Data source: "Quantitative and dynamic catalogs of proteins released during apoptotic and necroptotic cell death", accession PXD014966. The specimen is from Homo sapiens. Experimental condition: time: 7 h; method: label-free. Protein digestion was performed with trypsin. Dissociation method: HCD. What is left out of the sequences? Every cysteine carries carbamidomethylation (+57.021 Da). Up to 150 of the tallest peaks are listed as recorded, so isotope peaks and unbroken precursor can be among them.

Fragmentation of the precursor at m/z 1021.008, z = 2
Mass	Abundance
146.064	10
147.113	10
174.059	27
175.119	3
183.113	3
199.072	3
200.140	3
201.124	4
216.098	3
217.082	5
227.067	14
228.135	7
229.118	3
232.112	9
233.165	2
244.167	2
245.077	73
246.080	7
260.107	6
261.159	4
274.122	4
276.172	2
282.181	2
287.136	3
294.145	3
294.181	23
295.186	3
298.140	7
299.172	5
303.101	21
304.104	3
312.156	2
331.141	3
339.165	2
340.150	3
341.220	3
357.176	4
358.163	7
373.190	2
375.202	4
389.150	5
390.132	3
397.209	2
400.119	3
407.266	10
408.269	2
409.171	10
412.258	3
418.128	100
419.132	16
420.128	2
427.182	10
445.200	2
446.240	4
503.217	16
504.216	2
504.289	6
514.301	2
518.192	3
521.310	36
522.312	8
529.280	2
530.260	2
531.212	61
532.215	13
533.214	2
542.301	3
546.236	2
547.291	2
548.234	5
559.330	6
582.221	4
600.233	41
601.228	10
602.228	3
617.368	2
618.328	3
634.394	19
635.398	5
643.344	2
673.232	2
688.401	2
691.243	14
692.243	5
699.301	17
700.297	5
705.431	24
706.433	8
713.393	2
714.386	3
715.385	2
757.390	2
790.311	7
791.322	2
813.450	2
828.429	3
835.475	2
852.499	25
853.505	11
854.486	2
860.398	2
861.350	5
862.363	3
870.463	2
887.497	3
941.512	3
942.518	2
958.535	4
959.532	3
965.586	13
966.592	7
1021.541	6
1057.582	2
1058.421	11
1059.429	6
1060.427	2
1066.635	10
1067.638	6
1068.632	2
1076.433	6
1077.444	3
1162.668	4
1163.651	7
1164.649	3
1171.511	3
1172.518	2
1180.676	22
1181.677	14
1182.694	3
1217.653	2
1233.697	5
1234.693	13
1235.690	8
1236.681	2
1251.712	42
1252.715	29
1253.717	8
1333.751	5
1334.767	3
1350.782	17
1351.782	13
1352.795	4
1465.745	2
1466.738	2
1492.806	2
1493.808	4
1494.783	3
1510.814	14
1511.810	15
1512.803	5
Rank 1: (ac)-MEDLCVANTLFALNLFK (prob. 99%)
PTMs: acetylation on the N-terminus | Explained intensity: 80% | Cleavages seen: 16 of 16 | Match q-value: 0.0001 | From protein: Plasminogen activator inhibitor 2 (SERPINB2, P05120)
Interpreted peaks: 418.13 b_3+, 245.08 internal-ED, 531.21 b_4+, 1251.71 y_11+, 521.31 y_4+, 1252.72 y_11+ M+1, 174.06 b_1+, 852.50 y_7+, 705.43 y_6+, 294.18 y_2+, 1180.68 y_10+, 303.10 b_2+, 634.39 y_5+, 1350.78 y_12+, 419.13 b_3+ M+1, 503.22 a_4+, 1511.81 y_13+ M+1, 691.24 b_5+, 1181.68 y_10+ M+1, 1510.81 y_13+, 227.07 internal-ED-H2O, 1234.69 y_11-NH3+, 965.59 y_8+, 532.22 b_4+ M+1, 1351.78 y_12+ M+1, 853.51 y_7+ M+1, 1058.42 b_9-H2O+, 147.11 y_1+, 407.27 y_3+, 1066.64 y_9+, 146.06 a_1+, 232.11 internal-CV-CO, 706.43 y_6+ M+1, 1253.72 y_11+ M+2, 522.31 y_4+ M+1, 1235.69 y_11-NH3+ M+1, 228.14 internal-LN, 1163.65 y_10-NH3+, 246.08 internal-ED M+1, 790.31 b_6+, 966.59 y_8+ M+1, 358.16 internal-EDL, 260.11 internal-CV, 1076.43 b_9+, 1067.64 y_9+ M+1, 1059.43 b_9-H2O+ M+1, 861.35 b_7+, 1333.75 y_12-NH3+, 389.15 internal-DLC, 635.40 y_5+ M+1, 1512.80 y_13+ M+2, 217.08 internal-ED-CO, 299.17 internal-ALN, 692.24 b_5+ M+1, 1233.70 y_11-H2O+, 274.12 internal-LC, 201.12 internal-DL-CO, 1352.80 y_12+ M+2, 375.20 internal-NLF, 261.16 internal-LF, 446.24 internal-FALN, 1162.67 y_10-H2O+, 412.26 internal-ALNL, 518.19 internal-EDLC, 400.12 b_3-H2O+, 340.15 internal-EDL-H2O, 390.13 a_3+, 304.10 b_2+ M+1, 1164.65 y_10-NH3+ M+1, 229.12 internal-DL, 1077.44 b_9+ M+1, 287.14 internal-ANT, 341.22 internal-LNL, 216.10 internal-NT, 1171.51 b_10-H2O+, 200.14 internal-LN-CO, 295.19 y_2+ M+1, 504.22 a_4+ M+1, 688.40 y_6-NH3+, 233.17 internal-LF-CO, 1172.52 b_10-H2O+ M+1, 276.17 y_2-H2O+, 835.48 y_7-NH3+, 1060.43 b_9-H2O+ M+2, 617.37 y_5-NH3+, 373.19 internal-LCV, 673.23 b_5-H2O+, 1068.63 y_9+ M+2, 408.27 y_3+ M+1, 1492.81 y_13-H2O+, 533.21 b_4+ M+2